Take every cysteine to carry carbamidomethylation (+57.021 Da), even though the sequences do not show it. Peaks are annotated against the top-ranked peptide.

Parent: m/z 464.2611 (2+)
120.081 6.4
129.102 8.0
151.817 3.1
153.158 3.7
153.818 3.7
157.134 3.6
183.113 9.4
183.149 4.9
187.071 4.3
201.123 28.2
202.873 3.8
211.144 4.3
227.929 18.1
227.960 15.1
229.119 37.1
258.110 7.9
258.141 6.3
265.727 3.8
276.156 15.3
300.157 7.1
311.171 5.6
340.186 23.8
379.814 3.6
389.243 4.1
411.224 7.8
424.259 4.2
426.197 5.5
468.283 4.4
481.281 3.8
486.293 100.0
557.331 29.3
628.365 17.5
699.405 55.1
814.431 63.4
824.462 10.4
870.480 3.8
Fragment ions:
276.156: y2 +EK
389.243: y3 +L
486.293: y4 +P
557.331: y5 +A
628.365: y6 +A
699.405: y7 +A
814.431: y8 +D
229.119: b2 +ID
300.157: b3 +A
129.102: y1-H2O
468.283: y4-H2O
201.123: a2
183.149: int PL-CO
187.071: int DA
211.144: int PL
258.110: int DAA
311.171: int AAAP
340.186: int PLE
411.224: int APLE
First choice: IDAAAPLEK
Confidence: high
Could also be: none found
Mods: none
Molecular formula: C41H70N10O14
Calculated mass: 926.5073 Da
Error: +0.4 ppm
Protein match: Alcohol dehydrogenase 1 (GW7_08459, G5AVQ9)
Location: 161-169
Taxon: Heterocephalus glaber
Neutral mass: 926.508 Da
Stretches of unproven order: E8-K9

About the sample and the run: The study covers Mus musculus and Heterocephalus glaber. Conditions of this sample: extract: in-gel tryptic digest. Enzymatic digestion was performed using trypsin. Precursors were fragmented using HCD; instrument: Orbitrap Exploris 480.